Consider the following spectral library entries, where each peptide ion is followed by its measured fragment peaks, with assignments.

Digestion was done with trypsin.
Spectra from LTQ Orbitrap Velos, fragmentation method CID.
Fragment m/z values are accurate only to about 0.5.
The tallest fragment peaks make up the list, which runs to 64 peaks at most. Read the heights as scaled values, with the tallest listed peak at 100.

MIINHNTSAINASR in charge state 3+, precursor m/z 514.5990
- pico 496.20 intens. 100
- pico 497.16 intens. 86
- pico 649.31 intens. 62 = y12^2+
- pico 649.93 intens. 53
- pico 640.62 intens. 52 = b12^2+ or y12-18^2+
- pico 447.34 intens. 48 = y4
- pico 502.84 intens. 42
- pico 482.95 intens. 31 = b9-18^2+
- pico 508.45 intens. 27
- pico 631.33 intens. 26 = y6
- pico 491.86 intens. 26 = b9^2+
- pico 478.18 intens. 26
- pico 479.12 intens. 24
- pico 548.43 intens. 23 = b10^2+
- pico 456.37 intens. 20 = b8^2+
- pico 706.09 intens. 20 = y13^2+
- pico 560.30 intens. 20 = y5
- pico 494.13 intens. 16
- pico 641.46 intens. 15
- pico 539.42 intens. 14 = b10-18^2+
- pico 495.13 intens. 14
- pico 448.36 intens. 13 = y4 13C
- pico 470.22 intens. 12
- pico 372.49 intens. 12
- pico 245.19 intens. 12 = b2
- pico 469.07 intens. 12
- pico 474.43 intens. 12
- pico 504.99 intens. 11
- pico 453.35 intens. 11
- pico 217.13 intens. 11 = a2
- pico 412.97 intens. 10 = b7^2+
- pico 592.82 intens. 10 = y11^2+
- pico 484.04 intens. 9
- pico 503.72 intens. 9
- pico 333.36 intens. 9 = y3
- pico 491.06 intens. 9
- pico 506.17 intens. 9
- pico 477.29 intens. 9
- pico 471.21 intens. 9
- pico 468.14 intens. 8
- pico 280.88 intens. 8 = y5^2+
- pico 414.17 intens. 8
- pico 534.45 intens. 8
- pico 509.09 intens. 8
- pico 632.46 intens. 8 = y6 13C
- pico 718.45 intens. 7 = y7
- pico 434.09 intens. 7
- pico 424.26 intens. 7
- pico 379.19 intens. 7
- pico 454.28 intens. 7
- pico 473.54 intens. 6
- pico 452.23 intens. 6
- pico 982.63 intens. 6 = b9
- pico 498.20 intens. 6
- pico 455.27 intens. 6
- pico 706.83 intens. 6
- pico 597.15 intens. 6
- pico 457.37 intens. 6
- pico 605.40 intens. 5 = b11^2+
- pico 442.36 intens. 5
- pico 492.96 intens. 5
- pico 427.19 intens. 5
- pico 466.20 intens. 5
- pico 697.08 intens. 5
Conf.: 0.99